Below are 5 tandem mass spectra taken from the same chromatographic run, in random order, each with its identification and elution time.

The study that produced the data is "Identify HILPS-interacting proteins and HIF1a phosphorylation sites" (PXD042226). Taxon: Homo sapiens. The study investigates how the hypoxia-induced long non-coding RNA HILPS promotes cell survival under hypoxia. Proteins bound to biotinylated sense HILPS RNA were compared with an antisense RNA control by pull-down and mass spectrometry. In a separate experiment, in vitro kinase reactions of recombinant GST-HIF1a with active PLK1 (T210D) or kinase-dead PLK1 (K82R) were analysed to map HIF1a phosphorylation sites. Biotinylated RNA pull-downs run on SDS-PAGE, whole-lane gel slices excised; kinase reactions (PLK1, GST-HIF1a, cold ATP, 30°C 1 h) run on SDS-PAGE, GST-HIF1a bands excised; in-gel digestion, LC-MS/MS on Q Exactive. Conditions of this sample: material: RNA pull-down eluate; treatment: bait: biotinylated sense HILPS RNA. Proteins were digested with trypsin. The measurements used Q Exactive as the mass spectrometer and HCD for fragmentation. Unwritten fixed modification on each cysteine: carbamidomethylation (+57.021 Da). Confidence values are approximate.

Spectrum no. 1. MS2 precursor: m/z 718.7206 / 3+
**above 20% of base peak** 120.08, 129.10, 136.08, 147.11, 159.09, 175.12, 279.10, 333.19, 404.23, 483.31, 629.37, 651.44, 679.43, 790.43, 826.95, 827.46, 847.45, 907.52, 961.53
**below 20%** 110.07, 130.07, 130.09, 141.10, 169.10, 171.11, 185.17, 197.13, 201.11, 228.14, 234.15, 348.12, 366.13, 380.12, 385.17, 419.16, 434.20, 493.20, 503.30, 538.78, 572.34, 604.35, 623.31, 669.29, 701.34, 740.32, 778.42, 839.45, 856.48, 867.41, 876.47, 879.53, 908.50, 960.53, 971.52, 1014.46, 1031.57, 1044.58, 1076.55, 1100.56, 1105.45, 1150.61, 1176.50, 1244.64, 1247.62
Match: RVNLPVPMFEDNLGPQLSK 99%
Peak assignments:
147.11 → y1 +K
234.15 → y2 +S
572.34 → y5 +PQL
629.37 → y6 +G
856.48 → y8 +NL
971.52 → y9 +D
1100.56 → y10 +E
1247.62 → y11 +F
483.31 → b4
679.43 → b6 +PV
907.52 → b8 +PM
129.10 → y1-H2O
130.09 → y1-NH3
651.44 → a6
879.53 → a8
120.08 → F immonium
Recorded at 94.8 min

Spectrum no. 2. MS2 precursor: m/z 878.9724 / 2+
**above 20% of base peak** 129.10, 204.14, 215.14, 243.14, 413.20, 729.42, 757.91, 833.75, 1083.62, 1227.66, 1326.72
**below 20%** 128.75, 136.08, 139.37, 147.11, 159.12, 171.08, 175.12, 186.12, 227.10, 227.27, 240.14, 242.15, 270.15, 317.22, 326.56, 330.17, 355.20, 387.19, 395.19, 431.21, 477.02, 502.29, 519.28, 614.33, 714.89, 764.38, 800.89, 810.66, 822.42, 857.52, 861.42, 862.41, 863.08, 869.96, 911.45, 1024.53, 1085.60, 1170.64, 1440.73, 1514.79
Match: LESTVGSPEKPLSDLGK 99%
Peak assignments:
147.11 → y1 +K
204.14 → y2 +G
317.22 → y3 +L
519.28 → y5 +SD
729.42 → y7 +PL
857.52 → y8 +K
1083.62 → y10 +PE
1170.64 → y11 +S
1227.66 → y12 +G
614.33 → y12++
1326.72 → y13 +V
1514.79 → y15 +ST
757.91 → y15++
822.42 → y16++ +E
243.14 → b2 +LE
330.17 → b3 +S
431.21 → b4 +T
1440.73 → b14
129.10 → y1-H2O
186.12 → y2-H2O
413.20 → b4-H2O
215.14 → a2
869.96 → prec-H2O++
227.10 → internal PE
355.20 → internal PEK
Recorded at 71.8 min

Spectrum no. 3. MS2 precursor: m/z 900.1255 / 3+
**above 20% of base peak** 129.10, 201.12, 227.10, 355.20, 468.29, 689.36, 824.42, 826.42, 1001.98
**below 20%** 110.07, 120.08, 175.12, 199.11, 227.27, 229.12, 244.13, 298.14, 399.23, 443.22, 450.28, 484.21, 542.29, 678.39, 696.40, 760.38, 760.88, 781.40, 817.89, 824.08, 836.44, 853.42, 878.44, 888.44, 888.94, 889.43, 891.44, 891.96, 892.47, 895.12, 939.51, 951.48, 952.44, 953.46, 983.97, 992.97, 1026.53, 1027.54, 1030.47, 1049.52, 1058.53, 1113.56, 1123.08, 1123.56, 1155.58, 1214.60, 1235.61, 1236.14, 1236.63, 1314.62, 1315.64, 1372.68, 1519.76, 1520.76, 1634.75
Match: EVPEKLPEAADFGTTSSLHFVHMR 90%
Peak assignments:
175.12 → y1 +R
443.22 → y3 +HM
542.29 → y4 +V
689.36 → y5 +F
826.42 → y6 +H
939.51 → y7 +L
1026.53 → y8 +S
1113.56 → y9 +S
1214.60 → y10 +T
1315.64 → y11 +T
1372.68 → y12 +G
1519.76 → y13 +F
760.38 → y13++
1634.75 → y14 +D
817.89 → y14++
853.42 → y15++ +A
888.94 → y16++ +A
953.46 → y17++ +E
1001.98 → y18++ +P
1058.53 → y19++ +L
1235.61 → y22++ +PEK
824.08 → y22+++
229.12 → b2 +EV
696.40 → b6
992.97 → y18-H2O++
1049.52 → y19-H2O++
678.39 → b6-H2O
201.12 → a2
199.11 → internal PE-CO
227.10 → internal PE
298.14 → internal PEA
355.20 → internal PEK
468.29 → internal PEKL
484.21 → internal PEAAD
110.07 → H immonium
120.08 → F immonium
760.88 → y13++ M+1
889.43 → y16++ M+1
1027.54 → y8 M+1
1520.76 → y13 M+1
Recorded at 85.4 min

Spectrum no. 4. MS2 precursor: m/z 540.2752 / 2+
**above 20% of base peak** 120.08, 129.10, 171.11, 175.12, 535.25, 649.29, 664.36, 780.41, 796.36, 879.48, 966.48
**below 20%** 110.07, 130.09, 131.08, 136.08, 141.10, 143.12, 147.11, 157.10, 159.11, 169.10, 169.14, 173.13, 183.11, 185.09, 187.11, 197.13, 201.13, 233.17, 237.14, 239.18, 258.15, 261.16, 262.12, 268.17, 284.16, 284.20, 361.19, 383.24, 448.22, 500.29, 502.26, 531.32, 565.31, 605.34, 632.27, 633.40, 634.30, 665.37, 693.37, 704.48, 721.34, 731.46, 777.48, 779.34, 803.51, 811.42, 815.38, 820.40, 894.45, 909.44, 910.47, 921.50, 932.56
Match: IGLFNSSADR 90%
Peak assignments:
175.12 → y1 +R
361.19 → y3 +AD
448.22 → y4 +S
535.25 → y5 +S
649.29 → y6 +N
796.36 → y7 +F
909.44 → y8 +L
171.11 → b2 +IG
284.20 → b3 +L
632.27 → y6-NH3
779.34 → y7-NH3
143.12 → a2
233.17 → internal LF-CO
261.16 → internal LF
262.12 → internal FN
120.08 → F immonium
Recorded at 73.7 min

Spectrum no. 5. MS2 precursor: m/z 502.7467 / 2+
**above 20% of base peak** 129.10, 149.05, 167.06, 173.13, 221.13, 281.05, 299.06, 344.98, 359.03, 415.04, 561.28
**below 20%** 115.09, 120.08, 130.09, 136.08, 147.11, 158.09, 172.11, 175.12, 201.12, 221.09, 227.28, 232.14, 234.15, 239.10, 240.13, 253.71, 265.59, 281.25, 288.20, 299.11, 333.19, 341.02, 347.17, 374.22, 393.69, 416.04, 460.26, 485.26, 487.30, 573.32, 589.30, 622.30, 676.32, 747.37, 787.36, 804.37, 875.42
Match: TVQDPMTGR 99%
Peak assignments:
175.12 → y1 +R
232.14 → y2 +G
333.19 → y3 +T
561.28 → y5 +PM
676.32 → y6 +D
804.37 → y7 +Q
201.12 → b2 +TV
158.09 → y1-NH3
787.36 → y7-NH3
393.69 → y7-H2O++
173.13 → a2
Recorded at 49.8 min